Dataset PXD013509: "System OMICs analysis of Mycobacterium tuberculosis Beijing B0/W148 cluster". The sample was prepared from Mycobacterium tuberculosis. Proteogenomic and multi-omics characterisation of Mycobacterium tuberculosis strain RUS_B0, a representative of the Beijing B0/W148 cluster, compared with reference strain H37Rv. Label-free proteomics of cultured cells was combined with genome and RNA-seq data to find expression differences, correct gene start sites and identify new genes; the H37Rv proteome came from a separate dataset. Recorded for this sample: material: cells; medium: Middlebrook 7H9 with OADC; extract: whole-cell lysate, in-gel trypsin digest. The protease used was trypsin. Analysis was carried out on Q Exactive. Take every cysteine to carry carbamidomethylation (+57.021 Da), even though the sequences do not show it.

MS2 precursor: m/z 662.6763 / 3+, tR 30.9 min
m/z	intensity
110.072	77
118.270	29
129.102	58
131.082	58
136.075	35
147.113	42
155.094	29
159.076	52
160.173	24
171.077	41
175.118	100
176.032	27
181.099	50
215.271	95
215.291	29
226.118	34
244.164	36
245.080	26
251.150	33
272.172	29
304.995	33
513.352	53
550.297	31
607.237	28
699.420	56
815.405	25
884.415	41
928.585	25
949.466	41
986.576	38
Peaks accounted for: 175.118 -> y_1 +R, 272.172 -> y_2 +P, 513.352 -> y_4 +IK, 699.420 -> y_6 +AD, 986.576 -> y_9 +STV, 226.118 -> b_2 +PQ
Best hit: PQTTDEAASVSTVADIKPR
Match probability: 90%
Runners-up: none
Mods: none | Formula: C83H140N24O32 | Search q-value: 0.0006 | Organism: Mycobacterium tuberculosis | Observed mass: 1985.007 Da | Order not shown by the fragments: P1-Q2, T3-V10, S11-V13, A14-D15, I16-K17